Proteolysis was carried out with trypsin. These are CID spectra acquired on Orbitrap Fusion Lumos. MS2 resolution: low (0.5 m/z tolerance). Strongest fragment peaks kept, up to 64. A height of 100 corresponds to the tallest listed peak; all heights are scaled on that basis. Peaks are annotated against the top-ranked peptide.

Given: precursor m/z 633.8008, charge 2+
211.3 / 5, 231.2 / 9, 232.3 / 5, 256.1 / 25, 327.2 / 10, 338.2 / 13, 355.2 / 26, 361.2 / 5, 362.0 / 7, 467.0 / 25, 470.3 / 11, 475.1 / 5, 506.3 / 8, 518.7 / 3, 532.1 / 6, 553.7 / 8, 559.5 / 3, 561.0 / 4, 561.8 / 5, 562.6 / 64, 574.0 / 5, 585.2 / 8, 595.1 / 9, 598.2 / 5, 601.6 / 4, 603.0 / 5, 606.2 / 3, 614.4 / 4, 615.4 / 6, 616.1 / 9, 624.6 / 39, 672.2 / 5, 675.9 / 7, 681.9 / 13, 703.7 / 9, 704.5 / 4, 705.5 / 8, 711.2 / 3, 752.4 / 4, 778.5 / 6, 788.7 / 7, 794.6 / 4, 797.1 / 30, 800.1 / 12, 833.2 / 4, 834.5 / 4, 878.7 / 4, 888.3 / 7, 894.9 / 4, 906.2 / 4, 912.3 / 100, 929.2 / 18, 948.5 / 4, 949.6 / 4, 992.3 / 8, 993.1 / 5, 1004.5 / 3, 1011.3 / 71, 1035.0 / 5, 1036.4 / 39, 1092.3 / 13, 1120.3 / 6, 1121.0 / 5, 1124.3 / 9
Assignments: y2 +YR (338.2) | y3 +E (467.0) | y4 +Q (595.1) | y5 +S (681.9) | y6 +D (797.1) | y7 +D (912.3) | y8 +V (1011.3) | y8(2+) (506.3) | y9 +I (1124.3) | y9(2+) (562.6) | y10(2+) +A (598.2) | b3 +AAI (256.1) | b4 +V (355.2) | b5 +D (470.3) | b6 +D (585.2) | b7 +S (672.2) | b8 +Q (800.1) | b9 +E (929.2) | b10 +Y (1092.3) | a4 (327.2) | parent-18(2+) (624.6)
Best candidate: AAIVDDSQEYR
Conf.: 0.99
Calculated mass: 1265.5888 Da; Cleavages seen: 10 of 10; Observed mass: 1265.587 Da; Order not fixed by the main ion series: none